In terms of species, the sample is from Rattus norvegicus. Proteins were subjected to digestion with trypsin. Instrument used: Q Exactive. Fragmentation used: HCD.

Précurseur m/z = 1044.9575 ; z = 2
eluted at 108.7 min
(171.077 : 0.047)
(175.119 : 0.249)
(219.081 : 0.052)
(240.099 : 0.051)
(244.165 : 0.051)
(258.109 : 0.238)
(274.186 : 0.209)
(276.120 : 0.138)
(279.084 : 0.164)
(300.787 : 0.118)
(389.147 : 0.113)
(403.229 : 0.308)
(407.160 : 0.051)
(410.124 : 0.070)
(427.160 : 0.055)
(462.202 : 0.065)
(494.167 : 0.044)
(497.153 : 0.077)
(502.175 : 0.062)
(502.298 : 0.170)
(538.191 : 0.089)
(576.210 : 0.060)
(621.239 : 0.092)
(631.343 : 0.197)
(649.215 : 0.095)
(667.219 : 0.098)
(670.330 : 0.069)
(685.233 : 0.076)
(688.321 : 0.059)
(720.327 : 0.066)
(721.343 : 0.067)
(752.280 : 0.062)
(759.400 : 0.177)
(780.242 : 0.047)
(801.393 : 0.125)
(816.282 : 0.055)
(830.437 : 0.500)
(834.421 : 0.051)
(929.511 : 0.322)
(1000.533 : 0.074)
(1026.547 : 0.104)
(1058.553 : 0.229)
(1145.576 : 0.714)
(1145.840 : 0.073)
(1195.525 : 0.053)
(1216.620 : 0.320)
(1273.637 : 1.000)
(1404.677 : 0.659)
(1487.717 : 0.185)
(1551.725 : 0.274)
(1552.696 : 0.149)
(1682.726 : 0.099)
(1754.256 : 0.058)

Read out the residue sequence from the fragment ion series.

The precursor appears at m/z 1044.9575 with charge 2+; its neutral mass is 2087.900 Da.

Here is the y series, read from the C-terminus and starting from water plus a proton (19.018):
y1 175.119: +156.101 = R
y2 274.186: +99.067 = V
y3 403.229: +129.043 = E
y4 502.298: +99.069 = V
y5 631.343: +129.045 = E
y6 759.400: +128.057 = Q
y7 830.437: +71.037 = A
y8 929.511: +99.074 = V
y9 1058.553: +129.042 = E
y10 1145.576: +87.023 = S
y11 1216.620: +71.044 = A
y12 1273.637: +57.017 = G
y13 1404.677: +131.040 = M
y14 1551.725: +147.048 = M(+15.99)
Subtracting the last y ion from MH+: 537.18 = residues not identified by this step

b ions: N-terminus first, starting mass one proton (1.007):
b 276.120: +275.113 = a gap that fits F + Q, or K + M(+15.99), or M(+15.99) + Q (order open)
b 407.160: +131.040 = M
b 538.191: +131.031 = M
b 685.233: +147.042 = M(+15.99)
b 816.282: +131.049 = M

What the steps support is {275.113}MMM[+15.9949]MGASEVAQEVEVR; they leave the rest open.

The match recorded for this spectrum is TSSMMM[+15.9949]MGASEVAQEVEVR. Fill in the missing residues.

275.113 = TSS (calculated 275.112)
The peptide's calculated mass is 2087.900 Da.

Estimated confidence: near certain
Matched peaks:
- y12, 1273.637
- y10, 1145.576
- y13, 1404.677
- y7, 830.437
- y8, 929.511
- y11, 1216.620
- y3, 403.229
- y14, 1551.725
- y1, 175.119
- b3-18, 258.109
- y9, 1058.553
- y2, 274.186
- y5, 631.343
- y14-64, 1487.717
- y6, 759.400
- y4, 502.298
- internal-MM[+15.9949], 279.084
- b3, 276.120
- b4-18, 389.147
- y15, 1682.726
- b6-18, 667.219
- b6-64, 621.239
- b5, 538.191
- internal-SMMM[+15.9949], 497.153
- b6, 685.233
- internal-MMM[+15.9949], 410.124
- b7-64, 752.280
- b7, 816.282
- internal-SM, 219.081
- b4, 407.160
- b2-18, 171.077